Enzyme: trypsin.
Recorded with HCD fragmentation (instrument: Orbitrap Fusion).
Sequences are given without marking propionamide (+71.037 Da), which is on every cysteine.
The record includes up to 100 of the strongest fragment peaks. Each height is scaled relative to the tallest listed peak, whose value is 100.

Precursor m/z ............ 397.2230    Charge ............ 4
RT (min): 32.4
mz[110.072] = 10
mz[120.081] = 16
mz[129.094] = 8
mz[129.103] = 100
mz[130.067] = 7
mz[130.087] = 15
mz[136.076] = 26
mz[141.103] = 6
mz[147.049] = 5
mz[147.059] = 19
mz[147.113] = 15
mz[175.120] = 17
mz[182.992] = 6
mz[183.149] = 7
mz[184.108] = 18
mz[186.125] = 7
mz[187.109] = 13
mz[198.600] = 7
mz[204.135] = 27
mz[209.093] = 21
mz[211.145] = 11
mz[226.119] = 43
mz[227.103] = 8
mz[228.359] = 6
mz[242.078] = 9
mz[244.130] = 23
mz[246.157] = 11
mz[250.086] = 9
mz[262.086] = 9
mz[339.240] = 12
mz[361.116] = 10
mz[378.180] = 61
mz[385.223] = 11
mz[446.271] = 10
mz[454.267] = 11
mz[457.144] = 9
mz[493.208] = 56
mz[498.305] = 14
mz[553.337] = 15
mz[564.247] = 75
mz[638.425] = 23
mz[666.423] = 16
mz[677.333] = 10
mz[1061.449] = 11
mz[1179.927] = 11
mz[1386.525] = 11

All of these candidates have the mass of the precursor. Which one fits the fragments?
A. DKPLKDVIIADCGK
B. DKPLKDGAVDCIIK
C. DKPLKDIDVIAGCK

Best fit: A
How many b and y ions does each candidate match? 8 for A, 3 for B and 4 for C.

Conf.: firm, 99%
Annotation: 129.10 (y1-H2O), 130.09 (y1-NH3), 147.11 (y1), 183.15 (internal PL-CO), 186.13 (y2-H2O), 187.11 (y2-NH3), 204.14 (y2), 211.15 (internal PL), 226.12 (b2-H2O), 227.10 (b2-NH3), 244.13 (b2), 339.24 (internal KPL), 361.12 (internal ADC), 378.18 (y3), 446.27 (b8-H2O(2+)), 454.27 (b4), 493.21 (y4), 553.34 (internal PLKDV), 564.25 (y5), 666.42 (internal PLKDVI), 677.33 (y6)